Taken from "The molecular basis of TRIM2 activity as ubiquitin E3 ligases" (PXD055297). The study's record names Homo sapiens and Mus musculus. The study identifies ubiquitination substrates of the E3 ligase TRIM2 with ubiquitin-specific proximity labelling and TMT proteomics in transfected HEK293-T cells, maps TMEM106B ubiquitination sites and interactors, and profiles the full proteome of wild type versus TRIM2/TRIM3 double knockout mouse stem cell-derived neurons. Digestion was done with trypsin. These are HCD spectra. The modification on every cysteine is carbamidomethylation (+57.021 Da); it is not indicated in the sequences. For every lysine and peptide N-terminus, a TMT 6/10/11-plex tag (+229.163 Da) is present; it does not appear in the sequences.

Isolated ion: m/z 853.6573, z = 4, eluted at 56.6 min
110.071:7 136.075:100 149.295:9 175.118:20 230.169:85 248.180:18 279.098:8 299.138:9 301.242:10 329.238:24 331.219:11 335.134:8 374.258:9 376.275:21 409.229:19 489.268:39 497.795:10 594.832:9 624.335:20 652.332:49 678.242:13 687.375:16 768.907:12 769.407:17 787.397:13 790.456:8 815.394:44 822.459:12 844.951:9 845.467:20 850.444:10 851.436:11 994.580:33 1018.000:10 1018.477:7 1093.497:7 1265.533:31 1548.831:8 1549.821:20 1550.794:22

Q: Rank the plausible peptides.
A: VCYYYDGDIGNYYYGQGHPMKPHR
Certainty: almost certain, 99%

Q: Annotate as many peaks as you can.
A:
| m/z | ion |
|---|---|
| 110.071 | imm. H |
| 136.075 | imm. Y |
| 175.118 | y1 |
| 230.169 | cleaved tag |
| 279.098 | YD internal |
| 301.242 | a1 |
| 329.238 | b1 |
| 335.134 | GNY internal |
| 409.229 | y3 |
| 489.268 | b2 |
| 497.795 | y6^2+ |
| 594.832 | y8^2+ |
| 624.335 | a3 |
| 652.332 | b3 |
| 687.375 | y10^2+ |
| 768.907 | y11^2+ |
| 769.407 | y11^2+ isotope |
| 787.397 | a4 |
| 815.394 | b4 |
| 850.444 | y12^2+ |
| 994.580 | y6 |
| 1093.497 | b6 |
| 1265.533 | b8 |

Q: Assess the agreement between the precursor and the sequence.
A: theoretical_mz=853.6574; error=-0.2 ppm.

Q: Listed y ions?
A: y1, y3, y6, y8, y10, y11 and y12.